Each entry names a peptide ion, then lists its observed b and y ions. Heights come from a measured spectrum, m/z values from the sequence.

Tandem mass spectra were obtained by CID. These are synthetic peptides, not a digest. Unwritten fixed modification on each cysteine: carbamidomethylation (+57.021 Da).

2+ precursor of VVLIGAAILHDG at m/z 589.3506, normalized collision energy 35
(191.066,40) y(2)
(199.144,170) b(2)
(312.228,320) b(3)
(313.169,40) y(6)²⁺
(328.125,190) y(3)
(425.312,240) b(4)
(441.209,200) y(4)
(482.334,80) b(5)
(490.282,200) y(10)²⁺
(494.321,300) b(10)²⁺
(539.816,40) y(11)²⁺
(551.835,130) b(11)²⁺
(553.371,120) b(6)
(554.293,310) y(5)
(624.408,200) b(7)
(625.330,240) y(6)
(696.367,170) y(7)
(737.492,190) b(8)
(753.389,999) y(8)
(850.576,180) b(9)
(866.473,330) y(9)
(979.557,390) y(10)
(987.635,210) b(10)

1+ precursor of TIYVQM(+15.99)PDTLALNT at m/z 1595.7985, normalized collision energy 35
(605.329,22) b(5)
(752.365,213) b(6)
(844.441,920) y(8)
(849.417,22) b(7)
(964.444,247) b(8)
(991.477,270) y(9)
(1065.492,225) b(9)
(1119.535,303) y(10)
(1178.576,898) b(10)
(1218.604,180) y(11)
(1249.613,763) b(11)
(1362.697,999) b(12)
(1381.667,550) y(12)
(1476.740,988) b(13)

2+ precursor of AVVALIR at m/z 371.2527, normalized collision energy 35
(171.113,330) b(2)
(175.119,40) y(1)
(270.181,140) b(3)
(286.200,210) y(5)²⁺
(288.203,70) y(2)
(335.734,10) y(6)²⁺
(341.218,80) b(4)
(401.287,150) y(3)
(454.302,70) b(5)
(472.324,330) y(4)
(567.386,20) b(6)
(571.393,999) y(5)

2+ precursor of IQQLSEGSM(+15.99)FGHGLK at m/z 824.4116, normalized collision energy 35
(242.150,87) b(2)
(317.218,159) y(3)
(370.208,333) b(3)
(446.721,14) y(8)²⁺
(454.277,87) y(4)
(475.232,29) y(9)²⁺
(483.293,159) b(4)
(511.299,188) y(5)
(539.753,14) y(10)²⁺
(570.325,101) b(5)
(583.269,58) y(11)²⁺
(639.811,87) y(12)²⁺
(658.367,261) y(6)
(666.306,58) b(12)²⁺
(694.817,709) b(13)²⁺
(699.367,174) b(6)
(703.840,608) y(13)²⁺
(751.359,58) b(14)²⁺
(756.389,29) b(7)
(767.870,304) y(14)²⁺
(805.403,145) y(7)
(843.421,43) b(8)
(892.435,174) y(8)
(949.456,666) y(9)
(990.456,43) b(9)
(1078.499,391) y(10)
(1137.525,58) b(10)
(1165.531,999) y(11)
(1194.546,43) b(11)
(1278.615,376) y(12)
(1331.605,188) b(12)
(1388.626,72) b(13)
(1406.673,232) y(13)
(1501.710,72) b(14)

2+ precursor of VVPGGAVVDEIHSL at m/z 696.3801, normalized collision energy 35
(580.345,10) b(7)
(597.312,999) y(12)²⁺
(630.833,20) b(13)²⁺
(679.414,50) b(8)
(713.346,10) y(6)
(812.415,20) y(7)
(1193.616,30) y(12)

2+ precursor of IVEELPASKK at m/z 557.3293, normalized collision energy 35
(213.160,250) b(2)
(342.202,70) b(3)
(362.240,40) y(3)
(386.732,10) y(7)²⁺
(433.277,40) y(4)
(451.253,539) y(8)²⁺
(471.245,260) b(4)
(484.277,30) b(9)²⁺
(500.787,509) y(9)²⁺
(530.330,579) y(5)
(584.329,90) b(5)
(643.414,240) y(6)
(681.382,10) b(6)
(752.419,20) b(7)
(772.456,310) y(7)
(839.451,60) b(8)
(901.499,999) y(8)
(967.546,30) b(9)
(1000.567,80) y(9)

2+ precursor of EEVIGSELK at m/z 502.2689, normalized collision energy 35
(259.092,30) b(2)
(260.197,30) y(2)
(323.692,10) y(6)²⁺
(358.161,30) b(3)
(373.226,50) y(7)²⁺
(389.239,60) y(3)
(437.748,10) y(8)²⁺
(471.245,30) b(4)
(476.271,90) y(4)
(533.293,999) y(5)
(646.377,250) y(6)
(745.445,70) y(7)